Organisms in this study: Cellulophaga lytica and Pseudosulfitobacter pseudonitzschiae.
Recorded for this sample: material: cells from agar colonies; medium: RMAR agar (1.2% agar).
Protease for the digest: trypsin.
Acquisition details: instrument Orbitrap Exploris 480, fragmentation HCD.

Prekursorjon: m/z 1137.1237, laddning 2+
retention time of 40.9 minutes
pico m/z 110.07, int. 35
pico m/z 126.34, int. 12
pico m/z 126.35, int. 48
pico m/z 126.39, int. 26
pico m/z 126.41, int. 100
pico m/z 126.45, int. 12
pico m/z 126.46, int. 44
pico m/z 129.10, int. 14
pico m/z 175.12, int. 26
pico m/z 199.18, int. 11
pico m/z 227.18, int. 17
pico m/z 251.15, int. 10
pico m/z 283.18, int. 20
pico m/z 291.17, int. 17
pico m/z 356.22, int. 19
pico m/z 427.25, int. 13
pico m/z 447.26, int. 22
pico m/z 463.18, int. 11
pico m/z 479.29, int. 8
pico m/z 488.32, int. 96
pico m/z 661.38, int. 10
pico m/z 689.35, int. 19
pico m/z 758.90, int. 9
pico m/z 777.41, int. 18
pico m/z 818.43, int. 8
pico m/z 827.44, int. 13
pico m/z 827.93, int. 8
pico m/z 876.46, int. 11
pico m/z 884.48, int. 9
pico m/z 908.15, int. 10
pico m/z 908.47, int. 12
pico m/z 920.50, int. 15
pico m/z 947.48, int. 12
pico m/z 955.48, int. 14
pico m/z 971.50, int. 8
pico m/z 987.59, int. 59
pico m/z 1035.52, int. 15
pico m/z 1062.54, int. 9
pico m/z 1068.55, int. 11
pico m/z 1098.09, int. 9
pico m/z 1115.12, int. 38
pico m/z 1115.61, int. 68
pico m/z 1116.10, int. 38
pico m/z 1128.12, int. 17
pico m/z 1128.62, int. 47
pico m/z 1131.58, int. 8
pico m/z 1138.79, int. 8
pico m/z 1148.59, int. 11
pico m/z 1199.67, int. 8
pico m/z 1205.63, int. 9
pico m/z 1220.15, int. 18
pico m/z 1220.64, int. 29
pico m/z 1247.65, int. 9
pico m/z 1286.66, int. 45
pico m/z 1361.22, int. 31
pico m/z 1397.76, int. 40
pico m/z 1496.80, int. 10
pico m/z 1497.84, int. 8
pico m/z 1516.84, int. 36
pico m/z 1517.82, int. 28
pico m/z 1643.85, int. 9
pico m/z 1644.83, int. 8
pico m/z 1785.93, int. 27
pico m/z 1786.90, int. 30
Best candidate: LTGMAFRVPTPDVSVVDLTVR - probable
PTMs: none
Theoretical neutral mass: 2272.2249 Da
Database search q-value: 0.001
Protein match: Glyceraldehyde-3-phosphate dehydrogenase (Celly_2598, F0R9S0)
Peak identities:
mz,ion
488.32,y4
987.59,y9
1128.62,p-NH3++
1286.66,b12
1397.76,y13
1785.93,b17
175.12,y1
777.41,b7
1128.12,p-H2O++
827.44,b16-NH3++
876.46,b8
1199.67,y11
Probably mixed in: LLEAFDPGKPVFDVDIHPTAVIDSTATIGVGSK, 3+, precursor 1137.27. Ions: b2 227.18, y3 291.17, b3 356.22, b4 427.25, y5 447.26, b6 689.35